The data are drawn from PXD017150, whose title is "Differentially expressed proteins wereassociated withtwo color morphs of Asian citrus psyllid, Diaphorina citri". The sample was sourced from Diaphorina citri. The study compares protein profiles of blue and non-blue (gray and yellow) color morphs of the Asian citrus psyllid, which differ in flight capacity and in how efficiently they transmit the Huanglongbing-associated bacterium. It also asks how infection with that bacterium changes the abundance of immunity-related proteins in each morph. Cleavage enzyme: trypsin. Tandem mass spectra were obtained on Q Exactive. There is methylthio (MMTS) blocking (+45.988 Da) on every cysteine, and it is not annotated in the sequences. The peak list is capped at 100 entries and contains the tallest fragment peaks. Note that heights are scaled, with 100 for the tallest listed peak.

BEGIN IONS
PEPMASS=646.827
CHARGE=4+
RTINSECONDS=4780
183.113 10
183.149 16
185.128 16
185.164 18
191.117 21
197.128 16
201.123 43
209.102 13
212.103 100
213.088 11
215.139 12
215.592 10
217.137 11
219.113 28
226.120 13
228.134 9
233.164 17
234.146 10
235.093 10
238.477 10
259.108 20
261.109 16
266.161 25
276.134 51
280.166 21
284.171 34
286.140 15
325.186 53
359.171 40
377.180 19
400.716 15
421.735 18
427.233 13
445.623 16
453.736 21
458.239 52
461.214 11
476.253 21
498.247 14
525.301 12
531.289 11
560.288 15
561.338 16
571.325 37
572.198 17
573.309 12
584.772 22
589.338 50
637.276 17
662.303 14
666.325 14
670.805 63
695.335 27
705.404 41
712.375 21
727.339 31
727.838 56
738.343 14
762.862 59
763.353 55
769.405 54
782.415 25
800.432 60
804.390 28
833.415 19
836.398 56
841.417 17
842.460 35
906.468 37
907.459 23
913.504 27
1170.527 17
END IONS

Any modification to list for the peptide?
Yes. The peptide carries the following: oxidation on M19.

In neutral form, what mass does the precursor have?
(m/z − 1.00728) × 4 = 2583.279 Da.

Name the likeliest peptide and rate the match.
FQTVIPNIFAIGDCIHGPM(ox)LAHK (99%)

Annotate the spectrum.
mz,ion
183.113,int(TV-H2O)
185.128,int(AI)
191.117,int(FA-CO)
201.123,int(TV)
209.102,int(AH)
212.103,int(PN)
219.113,int(FA)
228.134,int(NI)
259.108,b2-NH3
266.161,y2-H2O
276.134,b2
284.171,y2
286.140,int(IGD)
325.186,int(IPN)
359.171,b3-H2O
377.180,b3
421.735,y8-CH4SO 2+
453.736,y8 2+
458.239,b4-H2O
476.253,b4
561.338,a5
571.325,b5-H2O
584.772,y10 2+
589.338,b5
670.805,y12 2+
705.404,y7-CH4SO
712.375,y6
727.339,y13 2+
762.862,y14 2+
769.405,y7
782.415,b7-H2O
800.432,b7
836.398,y15 2+
842.460,y8-CH4SO
906.468,y8
913.504,b8

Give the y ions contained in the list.
y2, y6, y7, y8, y10, y12, y13, y14 and y15.

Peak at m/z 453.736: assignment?
The ion at m/z 453.736 is y8 2+, corresponding to the last 8 residues (HGPMLAHK), charge 2+.

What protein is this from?
dihydrolipoyl dehydrogenase (LOC103525038, A0A3Q0IP13), residues 673 to 695.

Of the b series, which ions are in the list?
b2, b3, b4, b5, b7 and b8.